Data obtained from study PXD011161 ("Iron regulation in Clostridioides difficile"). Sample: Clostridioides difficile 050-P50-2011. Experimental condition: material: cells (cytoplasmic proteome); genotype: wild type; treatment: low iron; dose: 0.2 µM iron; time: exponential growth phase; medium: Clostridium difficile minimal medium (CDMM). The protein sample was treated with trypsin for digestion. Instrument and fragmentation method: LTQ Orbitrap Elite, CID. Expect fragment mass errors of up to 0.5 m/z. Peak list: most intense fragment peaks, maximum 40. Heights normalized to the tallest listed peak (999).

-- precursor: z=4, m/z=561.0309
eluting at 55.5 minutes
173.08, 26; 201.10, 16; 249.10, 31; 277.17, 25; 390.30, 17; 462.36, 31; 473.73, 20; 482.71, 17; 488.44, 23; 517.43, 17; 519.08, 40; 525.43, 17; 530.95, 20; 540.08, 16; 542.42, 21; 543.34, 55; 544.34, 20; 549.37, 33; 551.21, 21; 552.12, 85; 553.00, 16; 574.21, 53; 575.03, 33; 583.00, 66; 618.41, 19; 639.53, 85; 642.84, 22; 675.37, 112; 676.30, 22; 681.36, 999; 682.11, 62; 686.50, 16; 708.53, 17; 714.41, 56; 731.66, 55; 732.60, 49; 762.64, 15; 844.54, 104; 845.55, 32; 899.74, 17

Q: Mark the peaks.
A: y8^2 462.36, y10^2 +QI 583.00, y11^2 +I 639.53, y13^3 +NA 488.44, y17^3 642.84, y18^3 +D 681.36, a2 173.08

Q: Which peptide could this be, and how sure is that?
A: TVDKDGYNAIQIGFEDAKEK, secure

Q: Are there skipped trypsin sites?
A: Total missed: 2 (after K4 and K18).

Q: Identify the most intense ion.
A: The peak at m/z 681.36 is the ion y18^3, which here means the last 18 residues (DKDGYNAIQIGFEDAKEK), charge 3+.

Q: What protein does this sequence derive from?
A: Large ribosomal subunit protein uL3 (rplC, Q18CG0), residues 39 to 58.

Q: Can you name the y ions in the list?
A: y8, y10, y11, y13, y17 and y18.